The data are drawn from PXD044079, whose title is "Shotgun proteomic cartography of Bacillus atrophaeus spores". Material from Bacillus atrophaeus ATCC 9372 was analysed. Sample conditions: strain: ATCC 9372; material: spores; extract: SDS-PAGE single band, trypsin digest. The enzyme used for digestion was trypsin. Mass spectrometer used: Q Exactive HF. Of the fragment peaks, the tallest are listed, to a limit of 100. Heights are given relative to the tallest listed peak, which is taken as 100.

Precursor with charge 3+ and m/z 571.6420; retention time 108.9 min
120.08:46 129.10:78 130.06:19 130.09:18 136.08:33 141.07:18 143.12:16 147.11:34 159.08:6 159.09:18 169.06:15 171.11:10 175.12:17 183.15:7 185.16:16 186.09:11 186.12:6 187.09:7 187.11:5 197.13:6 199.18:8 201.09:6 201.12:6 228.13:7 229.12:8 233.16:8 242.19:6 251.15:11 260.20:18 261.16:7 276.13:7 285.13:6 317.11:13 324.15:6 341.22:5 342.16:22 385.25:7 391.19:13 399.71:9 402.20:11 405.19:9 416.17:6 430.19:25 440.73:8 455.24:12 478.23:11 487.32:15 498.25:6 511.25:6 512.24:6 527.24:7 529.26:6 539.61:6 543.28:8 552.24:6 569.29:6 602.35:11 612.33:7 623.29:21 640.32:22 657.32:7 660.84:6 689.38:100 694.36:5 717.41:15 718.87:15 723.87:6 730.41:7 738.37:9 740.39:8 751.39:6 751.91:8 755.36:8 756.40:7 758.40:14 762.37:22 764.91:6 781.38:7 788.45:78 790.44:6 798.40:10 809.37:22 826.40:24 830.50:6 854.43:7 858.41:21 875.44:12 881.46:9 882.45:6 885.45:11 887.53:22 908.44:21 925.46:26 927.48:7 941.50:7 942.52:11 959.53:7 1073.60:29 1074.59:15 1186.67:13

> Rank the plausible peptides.
ANGFHLWVVSDNLLK
Confidence: 0.99
Next best: n/a

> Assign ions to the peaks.
imm(F): 120.08
y1-H2O: 129.10
y1-NH3: 130.09
y1: 147.11
imm(W): 159.09
b2-NH3: 169.06
b2: 186.09
VS internal: 187.11
NL internal: 228.13
y2-H2O: 242.19
HL internal: 251.15
y2: 260.20
FH internal: 285.13
SDN internal: 317.11
NLL internal: 341.22
GFH internal: 342.16
b7-NH3^2: 405.19
SDNL internal: 430.19
GFHL internal: 455.24
y4: 487.32
b5: 527.24
y5: 602.35
b6-NH3: 623.29
b6: 640.32
y6: 689.38
y7: 788.45
a7: 798.40
b7-NH3: 809.37
b7: 826.40
y8: 887.53
b8-NH3: 908.44
b8: 925.46
y9: 1073.60
y10: 1186.67

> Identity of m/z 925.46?
Ion: b8. m/z: 925.46. Corresponds to the first 8 residues (ANGFHLWV), charge 1+.

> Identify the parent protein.
Aspartate-semialdehyde dehydrogenase (asd, A0ABM5LWQ0), residues 313 to 327.

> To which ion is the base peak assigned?
It is y6 at m/z 689.38: the last 6 residues (SDNLLK), charge 1+.

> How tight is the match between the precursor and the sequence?
m/z (calc) = 571.6421; error = -0.2 ppm.